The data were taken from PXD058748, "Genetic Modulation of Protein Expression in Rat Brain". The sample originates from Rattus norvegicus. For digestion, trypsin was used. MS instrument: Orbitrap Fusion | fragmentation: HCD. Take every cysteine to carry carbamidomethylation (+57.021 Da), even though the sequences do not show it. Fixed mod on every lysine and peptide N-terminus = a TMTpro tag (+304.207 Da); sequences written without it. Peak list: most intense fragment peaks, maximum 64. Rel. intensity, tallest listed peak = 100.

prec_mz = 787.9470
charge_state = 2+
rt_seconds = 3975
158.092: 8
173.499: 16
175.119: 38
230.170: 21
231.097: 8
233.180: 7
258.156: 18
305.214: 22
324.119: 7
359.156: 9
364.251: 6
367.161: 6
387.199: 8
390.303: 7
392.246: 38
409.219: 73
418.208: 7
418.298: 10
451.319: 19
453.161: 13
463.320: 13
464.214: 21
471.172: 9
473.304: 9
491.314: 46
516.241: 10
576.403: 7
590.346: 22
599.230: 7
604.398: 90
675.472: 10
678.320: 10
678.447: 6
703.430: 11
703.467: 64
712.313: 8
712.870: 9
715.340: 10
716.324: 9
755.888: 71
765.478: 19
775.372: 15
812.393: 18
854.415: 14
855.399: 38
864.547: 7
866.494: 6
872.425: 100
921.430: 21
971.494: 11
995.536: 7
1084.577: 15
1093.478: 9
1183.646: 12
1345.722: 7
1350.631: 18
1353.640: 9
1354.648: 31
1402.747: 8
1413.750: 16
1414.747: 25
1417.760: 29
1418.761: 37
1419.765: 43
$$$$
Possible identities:
#1 SVLVPPGPDSFR (confident, 99%)
PTMs: only the fixed ones
Molecular formula: C66[13C]7H116N16[15N]2O20
Precursor error: +0.4 ppm
Cleavages seen: 8 of 11
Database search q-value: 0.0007
Precursor neutral mass: 1573.879 Da
Order taken from the database: G7-D9, S10-F11
Identified fragments: y(1)-NH3 at 158.092; y(1) at 175.119; cleaved tag at 305.214; a(1) at 364.251; int(PGPD) at 367.161; b(1) at 392.246; y(3) at 409.219; a(2) at 463.320; int(PPGPD) at 464.214; b(2)-H2O at 473.304; b(2) at 491.314; a(3) at 576.403; b(3) at 604.398; a(4) at 675.472; y(6) at 678.320; b(4) at 703.467; y(7) at 775.372; y(8)-H2O at 854.415; y(8)-NH3 at 855.399; y(8) at 872.425; y(9) at 971.494; y(10) at 1084.577; y(11) at 1183.646